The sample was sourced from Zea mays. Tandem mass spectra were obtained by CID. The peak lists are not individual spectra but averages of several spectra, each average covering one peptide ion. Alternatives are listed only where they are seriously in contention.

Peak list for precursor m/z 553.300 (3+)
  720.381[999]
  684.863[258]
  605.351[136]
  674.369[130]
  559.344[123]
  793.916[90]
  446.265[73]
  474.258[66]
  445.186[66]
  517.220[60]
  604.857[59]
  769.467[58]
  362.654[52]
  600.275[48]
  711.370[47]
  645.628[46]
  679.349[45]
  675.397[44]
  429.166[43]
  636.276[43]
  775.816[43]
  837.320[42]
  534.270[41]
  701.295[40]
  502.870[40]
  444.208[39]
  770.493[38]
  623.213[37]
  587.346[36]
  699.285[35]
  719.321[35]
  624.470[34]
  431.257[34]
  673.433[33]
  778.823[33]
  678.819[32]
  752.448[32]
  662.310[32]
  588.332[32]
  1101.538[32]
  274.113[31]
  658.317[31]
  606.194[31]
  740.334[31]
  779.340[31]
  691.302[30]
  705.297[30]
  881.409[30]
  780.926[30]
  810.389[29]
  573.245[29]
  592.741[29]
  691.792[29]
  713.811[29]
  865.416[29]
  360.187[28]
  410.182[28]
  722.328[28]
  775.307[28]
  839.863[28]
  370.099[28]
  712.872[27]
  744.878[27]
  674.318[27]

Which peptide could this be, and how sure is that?
AFAC[+57.0215]GRPEPLLASLR 99%

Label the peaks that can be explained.
b8^2 445.186; y4 446.265; y5 559.344; y11^2 604.857; y12^2 684.863; y13-18^2 711.370; y13^2 720.381; y7-17 752.448; y7 769.467; y14^2 793.916

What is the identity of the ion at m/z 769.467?
That peak, m/z 769.467, is y7: the last 7 residues (PLLASLR), charge 1+.

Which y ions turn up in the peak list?
y4, y5, y7, y11, y12, y13 and y14.